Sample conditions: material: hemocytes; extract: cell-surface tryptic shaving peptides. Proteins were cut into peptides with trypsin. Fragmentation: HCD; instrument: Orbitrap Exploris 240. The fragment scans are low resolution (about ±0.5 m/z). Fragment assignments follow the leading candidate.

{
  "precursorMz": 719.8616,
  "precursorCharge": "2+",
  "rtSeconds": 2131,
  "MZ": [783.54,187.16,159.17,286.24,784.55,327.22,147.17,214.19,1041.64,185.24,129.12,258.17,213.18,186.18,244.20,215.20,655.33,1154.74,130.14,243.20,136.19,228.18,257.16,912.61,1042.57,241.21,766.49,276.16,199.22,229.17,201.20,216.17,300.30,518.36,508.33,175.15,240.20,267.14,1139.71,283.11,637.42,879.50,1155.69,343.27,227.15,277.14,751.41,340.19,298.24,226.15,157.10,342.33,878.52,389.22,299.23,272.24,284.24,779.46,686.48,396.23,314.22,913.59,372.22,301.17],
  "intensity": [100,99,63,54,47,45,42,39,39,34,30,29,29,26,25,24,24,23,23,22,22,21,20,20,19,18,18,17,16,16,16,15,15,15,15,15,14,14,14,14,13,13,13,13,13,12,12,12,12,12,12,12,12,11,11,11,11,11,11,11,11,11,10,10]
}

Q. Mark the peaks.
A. 147.17 is y1, 276.16 is y2, 389.22 is y3, 518.36 is y4, 655.33 is y5, 783.54 is y6, 1139.71 is y9, 187.16 is b2, 300.30 is b3, 129.12 is y1-H2O, 258.17 is y2-H2O, 372.22 is y3-NH3, 637.42 is y5-H2O, 878.52 is y7-H2O, 879.50 is y7-NH3, 396.23 is b4-H2O, 159.17 is a2, 272.24 is a3, 766.49 is b7-H2O or y6-NH3

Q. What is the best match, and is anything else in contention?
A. DALNELQHELEK, 99%